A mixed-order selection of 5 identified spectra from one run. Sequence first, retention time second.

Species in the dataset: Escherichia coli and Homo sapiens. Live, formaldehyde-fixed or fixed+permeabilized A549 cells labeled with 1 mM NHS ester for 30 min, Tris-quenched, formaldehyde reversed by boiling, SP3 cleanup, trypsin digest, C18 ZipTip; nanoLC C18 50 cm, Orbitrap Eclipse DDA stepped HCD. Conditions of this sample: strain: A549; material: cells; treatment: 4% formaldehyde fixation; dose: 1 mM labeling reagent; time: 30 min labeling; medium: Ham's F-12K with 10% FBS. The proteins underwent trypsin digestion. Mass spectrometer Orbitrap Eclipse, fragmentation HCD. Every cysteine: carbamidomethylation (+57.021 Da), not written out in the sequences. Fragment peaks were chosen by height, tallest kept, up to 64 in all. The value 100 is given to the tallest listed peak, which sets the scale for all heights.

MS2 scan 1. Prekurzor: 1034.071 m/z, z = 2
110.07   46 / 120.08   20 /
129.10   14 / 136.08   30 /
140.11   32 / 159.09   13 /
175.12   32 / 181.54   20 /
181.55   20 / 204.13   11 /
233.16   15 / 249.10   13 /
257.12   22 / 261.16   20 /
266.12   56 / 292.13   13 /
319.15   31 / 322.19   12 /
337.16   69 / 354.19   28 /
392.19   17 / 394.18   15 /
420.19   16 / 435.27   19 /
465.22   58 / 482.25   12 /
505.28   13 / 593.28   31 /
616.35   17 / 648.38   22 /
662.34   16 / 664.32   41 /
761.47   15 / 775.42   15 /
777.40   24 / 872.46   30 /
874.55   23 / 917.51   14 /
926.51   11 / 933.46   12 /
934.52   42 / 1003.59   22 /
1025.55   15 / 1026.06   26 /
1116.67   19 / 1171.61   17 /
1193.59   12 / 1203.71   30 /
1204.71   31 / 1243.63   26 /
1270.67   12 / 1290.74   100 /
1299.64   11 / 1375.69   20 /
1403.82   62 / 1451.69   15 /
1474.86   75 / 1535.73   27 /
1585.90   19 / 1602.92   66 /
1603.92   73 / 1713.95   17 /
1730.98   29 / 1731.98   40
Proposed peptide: AQHQQALSSLELLNVLFR (0.99)
Annotation: 110.07: imm. H, 120.08: imm. F, 175.12: y(1), 233.16: internal-LF-CO, 257.12: internal-QQ, 261.16: internal-LF, 266.12: internal-QH, 319.15: b(3)-H2O, 322.19: y(2), 337.16: b(3), 394.18: internal-QHQ, 435.27: y(3), 465.22: b(4), 593.28: b(5), 648.38: y(5), 664.32: b(6), 761.47: y(6), 777.40: b(7), 874.55: y(7), 933.46: b(9)-H2O, 934.52: y(16)++, 1003.59: y(8), 1025.55: parent-NH3++, 1026.06: parent-NH3++ isotope, 1116.67: y(9), 1193.59: b(11), 1203.71: y(10), 1204.71: y(10) isotope, 1290.74: y(11), 1403.82: y(12), 1474.86: y(13), 1585.90: y(14)-NH3, 1602.92: y(14), 1603.92: y(14) isotope, 1713.95: y(15)-NH3, 1730.98: y(15), 1731.98: y(15) isotope
RT: 168.5 min

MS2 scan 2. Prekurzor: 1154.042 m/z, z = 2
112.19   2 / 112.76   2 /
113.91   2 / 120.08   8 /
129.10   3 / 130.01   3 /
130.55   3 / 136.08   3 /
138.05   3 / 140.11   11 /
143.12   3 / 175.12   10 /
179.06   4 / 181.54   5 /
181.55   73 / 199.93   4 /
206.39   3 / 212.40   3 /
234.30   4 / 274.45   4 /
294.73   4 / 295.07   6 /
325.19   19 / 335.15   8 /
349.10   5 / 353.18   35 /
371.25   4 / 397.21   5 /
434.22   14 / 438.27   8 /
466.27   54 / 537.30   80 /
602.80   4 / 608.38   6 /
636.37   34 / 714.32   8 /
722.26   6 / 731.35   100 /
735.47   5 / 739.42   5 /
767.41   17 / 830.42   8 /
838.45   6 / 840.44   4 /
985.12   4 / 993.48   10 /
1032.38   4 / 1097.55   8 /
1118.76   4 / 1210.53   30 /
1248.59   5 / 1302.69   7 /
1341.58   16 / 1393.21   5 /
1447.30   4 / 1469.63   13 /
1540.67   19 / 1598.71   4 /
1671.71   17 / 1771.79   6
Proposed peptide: (pyro)-QAGLLAVMAQMGCYVPAEVCR (0.99)
Annotation: 136.08: imm. Y, 175.12: y(1), 325.19: a(4), 335.15: y(2), 349.10: internal-MGC, 353.18: b(4), 397.21: internal-VPAE, 434.22: y(3), 438.27: a(5), 466.27: b(5), 537.30: b(6), 608.38: a(7), 636.37: b(7), 714.32: y(6)-NH3, 731.35: y(6), 739.42: a(8), 767.41: b(8), 830.42: y(7), 838.45: b(9), 993.48: y(8), 1097.55: b(11), 1210.53: y(10), 1341.58: y(11), 1469.63: y(12), 1540.67: y(13), 1671.71: y(14)
RT: 215.1 min

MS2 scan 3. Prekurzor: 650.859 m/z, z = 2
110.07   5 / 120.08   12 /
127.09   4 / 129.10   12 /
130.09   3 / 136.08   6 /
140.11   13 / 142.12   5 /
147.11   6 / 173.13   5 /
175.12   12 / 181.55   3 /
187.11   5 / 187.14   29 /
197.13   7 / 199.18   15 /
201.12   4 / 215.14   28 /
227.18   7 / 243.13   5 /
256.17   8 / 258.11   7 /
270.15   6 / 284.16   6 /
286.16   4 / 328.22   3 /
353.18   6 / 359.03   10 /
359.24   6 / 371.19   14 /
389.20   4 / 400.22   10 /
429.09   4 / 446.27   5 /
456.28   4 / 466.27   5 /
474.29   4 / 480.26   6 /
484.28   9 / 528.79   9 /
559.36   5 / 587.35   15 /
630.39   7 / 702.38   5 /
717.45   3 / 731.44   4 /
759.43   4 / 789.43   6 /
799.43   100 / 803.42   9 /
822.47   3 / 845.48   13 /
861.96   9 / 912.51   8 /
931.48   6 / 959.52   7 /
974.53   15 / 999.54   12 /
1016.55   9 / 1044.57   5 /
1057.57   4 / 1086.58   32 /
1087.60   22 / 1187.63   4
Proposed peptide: LTSSLPDVEALR (0.99)
Annotation: 173.13: internal-SL-CO, 175.12: y(1), 187.14: a(2), 197.13: b(2)-H2O, 201.12: internal-SL, 215.14: b(2), 284.16: b(3)-H2O, 359.24: y(3), 371.19: b(4)-H2O, 389.20: b(4), 400.22: y(7)++, 484.28: b(5)-H2O, 587.35: y(5), 702.38: y(6), 799.43: y(7), 912.51: y(8), 999.54: y(9), 1086.58: y(10), 1187.63: y(11)
Likely also present: TLLENTAITIGR/2 at m/z 651.37, with 328.22: b(3), 446.27: y(4), 559.36: y(5), 630.39: y(6), 731.44: y(7), 845.48: y(8), 974.53: y(9)
RT: 101.8 min

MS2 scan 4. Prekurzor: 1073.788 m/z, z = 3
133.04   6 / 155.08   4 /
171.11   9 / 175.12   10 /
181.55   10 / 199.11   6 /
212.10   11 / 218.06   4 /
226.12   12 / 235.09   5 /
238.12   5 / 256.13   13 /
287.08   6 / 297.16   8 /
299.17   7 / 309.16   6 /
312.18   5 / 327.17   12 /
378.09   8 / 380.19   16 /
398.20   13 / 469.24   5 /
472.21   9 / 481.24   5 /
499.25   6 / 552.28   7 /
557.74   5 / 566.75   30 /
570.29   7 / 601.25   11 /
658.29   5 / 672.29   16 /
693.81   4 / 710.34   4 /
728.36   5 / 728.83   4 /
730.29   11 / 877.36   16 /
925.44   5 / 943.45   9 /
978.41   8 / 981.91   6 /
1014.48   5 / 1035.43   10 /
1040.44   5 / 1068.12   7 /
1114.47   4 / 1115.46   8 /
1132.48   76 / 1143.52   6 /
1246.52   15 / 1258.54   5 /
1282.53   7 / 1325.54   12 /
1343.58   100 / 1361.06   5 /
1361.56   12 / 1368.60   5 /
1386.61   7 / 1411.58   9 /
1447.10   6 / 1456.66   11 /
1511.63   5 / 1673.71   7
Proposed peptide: TPGAATASASGAAEDGACGCLPNPGTFEECHR (0.99)
Annotation: 133.04: imm. C(cam), 155.08: internal-PG, 171.11: a(2), 175.12: y(1), 199.11: b(2), 212.10: internal-PN, 218.06: internal-CG, 226.12: internal-PGA, 238.12: b(3)-H2O, 256.13: b(3), 297.16: internal-PGAA, 299.17: a(4), 309.16: b(4)-H2O, 312.18: y(2), 327.17: b(4), 378.09: internal-CGC, 380.19: b(5)-H2O, 398.20: b(5), 469.24: internal-PGAATA, 472.21: y(3), 481.24: b(6)-H2O, 499.25: b(6), 552.28: b(7)-H2O, 557.74: y(9)-H2O++, 566.75: y(9)++, 570.29: b(7), 601.25: y(4), 672.29: y(11)++, 710.34: b(9)-H2O, 728.36: b(9), 728.83: y(12)++, 730.29: y(5), 877.36: y(6), 925.44: b(12)-H2O, 943.45: b(12), 978.41: y(7), 1014.48: b(13), 1035.43: y(8), 1068.12: parent-NH3+++, 1114.47: y(9)-H2O, 1115.46: y(9)-NH3, 1132.48: y(9), 1143.52: b(14), 1246.52: y(10), 1325.54: y(25)++, 1343.58: y(11), 1361.06: y(26)++, 1361.56: y(26)++ isotope, 1368.60: b(17)-H2O, 1386.61: b(17), 1411.58: y(27)++, 1447.10: y(28)++, 1456.66: y(12), 1673.71: y(14)
RT: 96.9 min

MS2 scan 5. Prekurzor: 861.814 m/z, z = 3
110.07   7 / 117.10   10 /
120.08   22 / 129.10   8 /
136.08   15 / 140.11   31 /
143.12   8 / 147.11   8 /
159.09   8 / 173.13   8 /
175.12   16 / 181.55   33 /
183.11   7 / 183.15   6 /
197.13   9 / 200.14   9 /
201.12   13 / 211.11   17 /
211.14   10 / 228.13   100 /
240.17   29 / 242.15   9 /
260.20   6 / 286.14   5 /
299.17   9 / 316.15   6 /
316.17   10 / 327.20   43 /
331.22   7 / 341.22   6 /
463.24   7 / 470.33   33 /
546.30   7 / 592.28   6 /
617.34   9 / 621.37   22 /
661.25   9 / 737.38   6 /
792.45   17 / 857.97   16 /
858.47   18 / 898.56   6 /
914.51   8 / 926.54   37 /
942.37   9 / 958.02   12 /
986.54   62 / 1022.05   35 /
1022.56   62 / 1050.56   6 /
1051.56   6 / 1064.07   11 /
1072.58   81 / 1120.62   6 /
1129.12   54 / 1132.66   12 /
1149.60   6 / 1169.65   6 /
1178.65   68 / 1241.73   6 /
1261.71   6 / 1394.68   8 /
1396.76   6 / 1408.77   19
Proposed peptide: VQVLTAGSLMGLGDIISQQLVERR (0.99)
Annotation: 173.13: internal-SL-CO, 175.12: y(1), 183.11: internal-SL-H2O, 200.14: a(2), 201.12: internal-SL, 211.11: b(2)-NH3, 228.13: b(2), 242.15: internal-QL, 286.14: internal-LGD, 327.20: b(3), 331.22: y(2), 341.22: internal-QVL, 621.37: y(10)++, 792.45: y(14)++, 857.97: y(15)++, 858.47: y(15)++ isotope, 914.51: y(16)++, 958.02: y(17)++, 986.54: y(18)++, 1022.05: y(19)++, 1022.56: y(19)++ isotope, 1064.07: y(20)-NH3++, 1072.58: y(20)++, 1129.12: y(21)++, 1169.65: y(22)-H2O++, 1178.65: y(22)++, 1241.73: y(10), 1396.76: y(12)-NH3
RT: 188.8 min